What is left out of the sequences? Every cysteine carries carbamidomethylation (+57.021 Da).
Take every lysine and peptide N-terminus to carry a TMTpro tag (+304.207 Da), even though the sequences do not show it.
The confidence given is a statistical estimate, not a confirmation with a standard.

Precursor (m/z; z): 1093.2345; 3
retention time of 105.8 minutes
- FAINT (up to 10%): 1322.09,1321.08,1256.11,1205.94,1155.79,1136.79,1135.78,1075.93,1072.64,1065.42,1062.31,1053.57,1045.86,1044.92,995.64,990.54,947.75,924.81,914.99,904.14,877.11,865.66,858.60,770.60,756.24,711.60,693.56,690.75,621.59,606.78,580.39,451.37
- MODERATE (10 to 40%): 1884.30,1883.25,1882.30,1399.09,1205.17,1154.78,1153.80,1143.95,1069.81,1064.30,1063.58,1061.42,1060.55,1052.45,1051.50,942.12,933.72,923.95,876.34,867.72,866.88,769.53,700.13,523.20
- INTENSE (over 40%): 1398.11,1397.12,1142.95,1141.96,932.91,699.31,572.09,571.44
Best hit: WDYPEGTPN[+0.9840]GGSTTLPSAPPPASAGLK
Match probability: 0.45
What each peak is: y1 (451.37), y8 2+ (523.20), y9 2+ (571.44), b2 (606.78), y3 (621.59), y12 2+ (699.31), b3 (769.53), b3 13C (770.60), b4 (866.88), b14-H2O 2+ (876.34), b15-H2O 2+ (932.91), y7 (947.75), b5 (995.64), y8 (1044.92), b7-H2O (1135.78), y9 (1141.96), b7 (1153.80), b7 13C (1154.78), y12 (1397.12), b15 (1882.30)

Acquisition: Material from Homo sapiens was analysed. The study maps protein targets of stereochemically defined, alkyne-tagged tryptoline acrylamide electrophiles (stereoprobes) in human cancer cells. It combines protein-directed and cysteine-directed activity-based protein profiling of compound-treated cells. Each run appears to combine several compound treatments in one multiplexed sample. The sample: strain: Ramos; material: cells. Digested with trypsin. Which fragmentation method? CID. Fragment m/z values are accurate only to about 0.5.